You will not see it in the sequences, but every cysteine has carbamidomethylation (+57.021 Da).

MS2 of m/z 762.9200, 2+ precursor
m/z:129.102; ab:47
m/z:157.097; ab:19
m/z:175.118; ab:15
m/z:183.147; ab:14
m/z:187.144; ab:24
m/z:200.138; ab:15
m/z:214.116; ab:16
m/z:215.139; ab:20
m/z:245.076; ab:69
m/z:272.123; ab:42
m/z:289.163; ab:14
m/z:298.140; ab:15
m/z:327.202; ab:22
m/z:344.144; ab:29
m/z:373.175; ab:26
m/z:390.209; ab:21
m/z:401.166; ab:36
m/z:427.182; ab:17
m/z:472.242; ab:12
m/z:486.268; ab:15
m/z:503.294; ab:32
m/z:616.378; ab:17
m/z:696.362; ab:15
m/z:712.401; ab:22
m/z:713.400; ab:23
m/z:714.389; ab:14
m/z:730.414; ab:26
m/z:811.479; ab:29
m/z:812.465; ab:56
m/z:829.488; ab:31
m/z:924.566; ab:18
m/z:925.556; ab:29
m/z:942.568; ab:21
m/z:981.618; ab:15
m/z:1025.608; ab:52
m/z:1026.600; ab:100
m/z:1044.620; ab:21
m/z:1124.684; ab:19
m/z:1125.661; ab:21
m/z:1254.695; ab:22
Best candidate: GVDEVT[-18.0106]IVNILTNR [probable]
Modifications: dehydration on T6
Chemical formula: C66H113N19O22
Calculated mass: 1523.8308 Da
Precursor error: -3.5 ppm
Intensity explained: 74%
Backbone bonds with an ion: 12 of 13
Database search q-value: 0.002
Protein match: Annexin A2 (ANXA2, P07355)
Location: 50-63
Marked peaks:
m/z:129.102; ab:47; id:a2+
m/z:157.097; ab:19; id:b2+
m/z:175.118; ab:15; id:y1+
m/z:183.147; ab:14; id:?
m/z:187.144; ab:24; id:internal LT-CO
m/z:200.138; ab:15; id:?
m/z:214.116; ab:16; id:internal VN
m/z:215.139; ab:20; id:internal LT
m/z:245.076; ab:69; id:internal DE
m/z:272.123; ab:42; id:b3+
m/z:289.163; ab:14; id:y2+
m/z:298.140; ab:15; id:?
m/z:327.202; ab:22; id:internal IVN
m/z:344.144; ab:29; id:internal VDE
m/z:373.175; ab:26; id:?
m/z:390.209; ab:21; id:y3+
m/z:401.166; ab:36; id:b4+
m/z:427.182; ab:17; id:internal DEVT[-18.0106]
m/z:472.242; ab:12; id:?
m/z:486.268; ab:15; id:y4-NH3+
m/z:503.294; ab:32; id:y4+
m/z:616.378; ab:17; id:y5+
m/z:696.362; ab:15; id:b7+
m/z:712.401; ab:22; id:y6-H2O+
m/z:713.400; ab:23; id:y6-NH3+
m/z:714.389; ab:14; id:?
m/z:730.414; ab:26; id:y6+
m/z:811.479; ab:29; id:y7-H2O+
m/z:812.465; ab:56; id:y7-NH3+
m/z:829.488; ab:31; id:y7+
m/z:924.566; ab:18; id:y8-H2O+
m/z:925.556; ab:29; id:y8-NH3+
m/z:942.568; ab:21; id:y8+
m/z:981.618; ab:15; id:?
m/z:1025.608; ab:52; id:y9+
m/z:1026.600; ab:100; id:?
m/z:1044.620; ab:21; id:?
m/z:1124.684; ab:19; id:y10+
m/z:1125.661; ab:21; id:?
m/z:1254.695; ab:22; id:?

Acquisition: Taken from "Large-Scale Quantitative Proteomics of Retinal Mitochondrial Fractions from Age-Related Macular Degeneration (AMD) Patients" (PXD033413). Sample organism: Homo sapiens. Sample details: material: retinal pigment epithelium, organelle-enriched fraction; clinical group: early AMD (Minnesota Grading System stage 2). The protease here was trypsin. For these measurements the instrument was Orbitrap Fusion Lumos.